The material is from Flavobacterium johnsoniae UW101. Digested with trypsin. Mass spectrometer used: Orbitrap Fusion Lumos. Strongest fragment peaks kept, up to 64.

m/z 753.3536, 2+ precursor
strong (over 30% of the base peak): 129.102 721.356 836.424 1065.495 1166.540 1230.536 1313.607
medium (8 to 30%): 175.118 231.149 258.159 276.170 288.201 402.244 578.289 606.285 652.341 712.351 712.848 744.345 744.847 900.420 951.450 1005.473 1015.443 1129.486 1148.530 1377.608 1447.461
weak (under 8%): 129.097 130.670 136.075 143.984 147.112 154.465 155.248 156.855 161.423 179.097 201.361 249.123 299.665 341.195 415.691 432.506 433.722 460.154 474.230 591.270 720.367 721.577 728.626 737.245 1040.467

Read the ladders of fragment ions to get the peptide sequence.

Neutral mass 1504.693 Da (precursor m/z 753.3536, 2+).

y series, read from the C-terminus, starting from water plus a proton (19.018):
y1 175.118: +156.100 = R
y2 288.201: +113.083 = L/I
y3 402.244: +114.043 = N
y5 652.341: +250.097 = a gap, perhaps S + Y
y7 900.420: +248.079 = a gap, perhaps M(+15.99) + T
y8 1015.443: +115.023 = D
y9 1129.486: +114.043 = N
y10 1230.536: +101.050 = T
y11 1377.608: +147.072 = F
From the end of the y ladder to the whole peptide (MH+): 128.09 = K

For the b series, read from the N-terminus and start from a proton (1.007):
b2 276.170: +275.163 = a gap, perhaps F + K
b 606.285: +330.115 = unidentified residues

Partial sequence: KFTND<248.079><250.097>NLR. Any L could be I.

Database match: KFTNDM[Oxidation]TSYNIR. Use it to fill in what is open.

M[Oxidation]T weighs 248.083, for the gap of 248.079.
SY weighs 250.095, for the gap of 250.097.
Its calculated mass is 1504.698 Da, and the precursor gives 1504.693.

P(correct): 99%
Assigned peaks:
136.075 → imm. Y
175.118 → y1
258.159 → b2-H2O
276.170 → b2
288.201 → y2
402.244 → y3
474.230 → b4-NH3
578.289 → a5
606.285 → b5
652.341 → y5
721.356 → parent-CH4SO(2+)
744.345 → parent-H2O(2+)
744.847 → parent-NH3(2+)
836.424 → y7-CH4SO
900.420 → y7
951.450 → y8-CH4SO
1015.443 → y8
1040.467 → b9-CH4SO
1065.495 → y9-CH4SO
1129.486 → y9
1166.540 → y10-CH4SO
1230.536 → y10
1313.607 → y11-CH4SO
1377.608 → y11